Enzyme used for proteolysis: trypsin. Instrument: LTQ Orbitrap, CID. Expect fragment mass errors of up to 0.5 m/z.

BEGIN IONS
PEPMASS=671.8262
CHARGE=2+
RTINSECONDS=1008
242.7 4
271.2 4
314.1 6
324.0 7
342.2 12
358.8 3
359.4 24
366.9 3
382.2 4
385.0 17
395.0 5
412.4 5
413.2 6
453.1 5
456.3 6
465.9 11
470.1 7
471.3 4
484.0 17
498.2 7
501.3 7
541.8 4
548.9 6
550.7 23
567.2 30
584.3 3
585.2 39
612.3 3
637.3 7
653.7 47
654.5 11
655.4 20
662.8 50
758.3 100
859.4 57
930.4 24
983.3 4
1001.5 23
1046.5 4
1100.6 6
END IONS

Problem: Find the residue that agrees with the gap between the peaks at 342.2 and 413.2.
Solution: The separation is 71.0, consistent with alanine (A) at residue mass 71.0.

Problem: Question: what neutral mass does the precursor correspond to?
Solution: Computed: 1341.638 Da. Method: (m/z − 1.00728) × 2.

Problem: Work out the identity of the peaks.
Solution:
m/z 501.3: y_5
m/z 758.3: y_7
m/z 859.4: y_8
m/z 930.4: y_9
m/z 465.9: y_9^2
m/z 1001.5: y_10
m/z 1100.6: y_11
m/z 550.7: y_11^2
m/z 342.2: b_3
m/z 413.2: b_4
m/z 585.2: b_6
m/z 983.3: y_10-H2O
m/z 314.1: a_3
m/z 385.0: a_4
m/z 456.3: a_5
m/z 484.0: b_5 or y_5-NH3
m/z 662.8: parent-H2O^2

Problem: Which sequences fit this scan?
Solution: EIVAATPC[Carbamidomethyl]GPDGR [very strong, 99%]

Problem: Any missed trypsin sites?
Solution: Zero.

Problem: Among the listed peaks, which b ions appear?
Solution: b3, b4 and b6.

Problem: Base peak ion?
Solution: mz=758.3; ion=y_7; description=the last 7 residues (PCGPDGR), charge 1+